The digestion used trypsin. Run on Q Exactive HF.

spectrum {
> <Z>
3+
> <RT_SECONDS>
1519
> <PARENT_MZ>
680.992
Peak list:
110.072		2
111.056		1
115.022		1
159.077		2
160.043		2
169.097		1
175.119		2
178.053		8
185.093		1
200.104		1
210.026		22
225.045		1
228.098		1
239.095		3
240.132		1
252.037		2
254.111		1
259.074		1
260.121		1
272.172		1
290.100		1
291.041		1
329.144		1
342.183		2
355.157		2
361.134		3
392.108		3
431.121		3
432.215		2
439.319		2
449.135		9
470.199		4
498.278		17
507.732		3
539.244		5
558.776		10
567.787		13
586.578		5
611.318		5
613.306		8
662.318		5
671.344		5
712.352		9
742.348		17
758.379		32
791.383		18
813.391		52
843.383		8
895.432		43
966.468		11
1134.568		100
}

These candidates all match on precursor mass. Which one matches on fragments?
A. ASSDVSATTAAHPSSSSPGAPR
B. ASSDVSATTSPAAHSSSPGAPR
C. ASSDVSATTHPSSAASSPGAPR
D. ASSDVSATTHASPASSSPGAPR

B fits best. Matched b and y ion counts: 8 for A, 12 for B, 7 for C and 8 for D.

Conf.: 99%
Explained peaks: {"Imm-H": 110.072, "b2": 159.077, "internal PA": 169.097, "y1": 175.119, "internal SP": 185.093, "b3-H2O": 228.098, "internal PAA": 240.132, "y2": 272.172, "internal SSD": 290.100, "internal SSPG": 329.144, "b4": 361.134, "y12-H2O(2+)": 558.776, "y12(2+)": 567.787, "y7": 671.344, "y15(2+)": 712.352, "y8": 758.379, "y17(2+)": 791.383, "y9": 895.432, "y10": 966.468, "y12": 1134.568}